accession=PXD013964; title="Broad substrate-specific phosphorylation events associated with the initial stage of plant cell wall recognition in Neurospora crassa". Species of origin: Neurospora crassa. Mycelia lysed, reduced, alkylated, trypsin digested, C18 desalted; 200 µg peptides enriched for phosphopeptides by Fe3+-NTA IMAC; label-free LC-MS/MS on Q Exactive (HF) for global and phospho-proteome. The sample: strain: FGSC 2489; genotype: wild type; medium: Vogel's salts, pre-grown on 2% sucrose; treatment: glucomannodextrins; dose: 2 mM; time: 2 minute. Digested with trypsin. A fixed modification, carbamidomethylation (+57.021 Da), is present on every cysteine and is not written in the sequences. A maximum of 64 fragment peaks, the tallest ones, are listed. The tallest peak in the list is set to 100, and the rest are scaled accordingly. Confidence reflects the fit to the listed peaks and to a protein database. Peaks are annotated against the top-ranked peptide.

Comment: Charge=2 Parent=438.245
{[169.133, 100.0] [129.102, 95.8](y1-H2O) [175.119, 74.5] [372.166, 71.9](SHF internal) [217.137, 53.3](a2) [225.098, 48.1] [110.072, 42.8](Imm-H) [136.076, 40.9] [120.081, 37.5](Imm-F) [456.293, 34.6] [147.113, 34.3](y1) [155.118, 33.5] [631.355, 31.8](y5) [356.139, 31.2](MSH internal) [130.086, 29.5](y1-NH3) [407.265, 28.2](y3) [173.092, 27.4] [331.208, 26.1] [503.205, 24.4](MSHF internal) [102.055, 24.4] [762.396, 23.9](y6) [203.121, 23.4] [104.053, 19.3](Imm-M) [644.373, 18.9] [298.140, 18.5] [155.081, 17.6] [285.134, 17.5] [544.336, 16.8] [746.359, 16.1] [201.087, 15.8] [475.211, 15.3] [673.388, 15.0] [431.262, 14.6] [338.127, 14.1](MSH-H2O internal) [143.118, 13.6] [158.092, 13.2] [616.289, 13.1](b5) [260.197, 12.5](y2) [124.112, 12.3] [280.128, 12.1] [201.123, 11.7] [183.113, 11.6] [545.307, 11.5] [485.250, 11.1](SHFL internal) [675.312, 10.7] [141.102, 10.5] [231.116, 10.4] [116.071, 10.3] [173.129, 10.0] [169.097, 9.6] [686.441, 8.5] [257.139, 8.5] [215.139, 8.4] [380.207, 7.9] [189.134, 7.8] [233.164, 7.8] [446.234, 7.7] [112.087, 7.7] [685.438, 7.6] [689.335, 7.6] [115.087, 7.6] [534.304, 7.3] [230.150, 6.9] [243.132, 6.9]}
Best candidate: IMSHFLK, 0.98
Modifications: none | Chemical formula: C41H66N10O9S | Explained intensity: 40% | Source protein: 5-oxoprolinase (NCU04569, V5INS7) | Residues: 55-61 | Organism: Neurospora crassa | Measured neutral mass: 874.475 Da | Order not fixed by the main ion series: S3-H4